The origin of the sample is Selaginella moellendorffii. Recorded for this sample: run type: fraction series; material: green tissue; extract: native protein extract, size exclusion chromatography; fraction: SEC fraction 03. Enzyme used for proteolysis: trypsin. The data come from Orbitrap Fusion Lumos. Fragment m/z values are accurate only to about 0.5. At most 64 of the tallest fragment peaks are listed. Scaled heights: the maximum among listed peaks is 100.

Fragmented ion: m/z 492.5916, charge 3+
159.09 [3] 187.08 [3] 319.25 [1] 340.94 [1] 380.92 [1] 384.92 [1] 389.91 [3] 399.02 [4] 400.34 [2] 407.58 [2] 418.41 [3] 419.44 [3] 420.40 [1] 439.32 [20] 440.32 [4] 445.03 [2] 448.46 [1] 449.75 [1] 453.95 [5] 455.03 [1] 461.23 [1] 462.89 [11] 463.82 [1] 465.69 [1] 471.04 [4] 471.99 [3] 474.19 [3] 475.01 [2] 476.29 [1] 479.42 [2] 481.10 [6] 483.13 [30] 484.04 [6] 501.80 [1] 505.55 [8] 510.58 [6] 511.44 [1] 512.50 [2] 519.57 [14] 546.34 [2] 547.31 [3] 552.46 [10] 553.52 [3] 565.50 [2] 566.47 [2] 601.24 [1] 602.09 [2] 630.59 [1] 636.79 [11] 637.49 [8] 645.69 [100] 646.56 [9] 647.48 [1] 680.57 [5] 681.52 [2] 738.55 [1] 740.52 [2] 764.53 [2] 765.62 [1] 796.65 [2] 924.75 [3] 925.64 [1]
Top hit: SVSVHASQQIYTR, probability 0.99
Calculated mass: 1474.7528 Da | Precursor mass error: +0.1 ppm | Explained intensity: 57% | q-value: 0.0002 | From protein: 40S ribosomal protein S25 (SELMODRAFT_172404, D8RLJ6) | Protein's organism: Selaginella moellendorffii | Measured neutral mass: 1474.753 Da
Peak assignments: 389.91 b(8)-H2O++; 399.02 b(8)++; 439.32 y(3)+; 440.32 y(3)+ M+1; 453.95 b(9)-H2O++; 462.89 b(9)++; 519.57 b(10)++; 552.46 y(4)+ or y(9)++; 636.79 y(11)-H2O++ or y(11)-NH3++; 645.69 y(11)++; 680.57 y(5)+; 681.52 y(5)+ M+1; 924.75 b(9)+; 925.64 b(9)+ M+1